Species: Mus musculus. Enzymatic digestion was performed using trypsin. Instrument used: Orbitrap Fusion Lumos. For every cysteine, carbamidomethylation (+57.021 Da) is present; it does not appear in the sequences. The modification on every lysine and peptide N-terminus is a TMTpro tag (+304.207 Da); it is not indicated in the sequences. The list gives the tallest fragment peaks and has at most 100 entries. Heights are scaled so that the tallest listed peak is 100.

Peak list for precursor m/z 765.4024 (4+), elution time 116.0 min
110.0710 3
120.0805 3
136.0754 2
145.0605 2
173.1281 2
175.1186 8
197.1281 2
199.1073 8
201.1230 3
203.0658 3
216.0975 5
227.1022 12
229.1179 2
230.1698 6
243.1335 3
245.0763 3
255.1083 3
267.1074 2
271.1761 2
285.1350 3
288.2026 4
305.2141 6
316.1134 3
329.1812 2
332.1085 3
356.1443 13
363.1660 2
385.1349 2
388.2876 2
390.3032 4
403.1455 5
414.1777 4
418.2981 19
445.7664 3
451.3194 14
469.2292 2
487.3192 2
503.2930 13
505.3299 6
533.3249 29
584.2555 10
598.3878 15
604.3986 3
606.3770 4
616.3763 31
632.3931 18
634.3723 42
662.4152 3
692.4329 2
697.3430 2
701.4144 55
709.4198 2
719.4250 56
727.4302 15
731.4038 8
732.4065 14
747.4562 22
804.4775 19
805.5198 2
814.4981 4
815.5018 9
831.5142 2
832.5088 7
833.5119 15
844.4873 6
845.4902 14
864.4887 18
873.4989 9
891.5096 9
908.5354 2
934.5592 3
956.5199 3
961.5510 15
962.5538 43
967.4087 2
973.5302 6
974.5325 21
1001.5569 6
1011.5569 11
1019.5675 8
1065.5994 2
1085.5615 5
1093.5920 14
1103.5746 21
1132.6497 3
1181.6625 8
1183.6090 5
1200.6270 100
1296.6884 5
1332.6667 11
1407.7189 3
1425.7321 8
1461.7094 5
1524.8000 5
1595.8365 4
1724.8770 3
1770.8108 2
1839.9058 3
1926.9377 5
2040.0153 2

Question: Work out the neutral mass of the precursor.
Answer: 3057.580 Da. Working: subtract the proton mass 1.00728 from the m/z, then multiply by 4.

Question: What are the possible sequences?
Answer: {"ISELGSQLSDEAVEDGLFHEFK": 0.99}

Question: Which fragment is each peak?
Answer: immonium H 110.0710 | immonium F 120.0805 | whole tag 305.2141 | internal DEA 316.1134 | internal SQL 329.1812 | internal SDE 332.1085 | a1 390.3032 | internal SDEA 403.1455 | internal FHE 414.1777 | b1 418.2981 | y1 451.3194 | b2-H2O 487.3192 | b2 505.3299 | y2 598.3878 | a3 606.3770 | b3 634.3723 | y3-H2O 709.4198 | y3 727.4302 | b4 747.4562 | b5 804.4775 | y4 864.4887 | b6-H2O 873.4989 | b6 891.5096 | b7-H2O 1001.5569 | y5 1011.5569 | b7 1019.5675 | b8 1132.6497 | y7 1181.6625 | y8 1296.6884 | y9-H2O 1407.7189 | y9 1425.7321 | y10 1524.8000 | y11 1595.8365 | y12 1724.8770 | y13 1839.9058 | y14 1926.9377 | y15 2040.0153
Probable second peptide in the scan: LDVSIEMPEELDISQLR, charge 3, m/z 764.41; its peaks: y1 175.1186 | y2 288.2026 | y4 503.2930 | b2 533.3249 | y5 616.3763 | b3 632.3931 | b4 719.4250 | y6 731.4038 | b5 832.5088 | y7 844.4873 | b6 961.5510 | y8 973.5302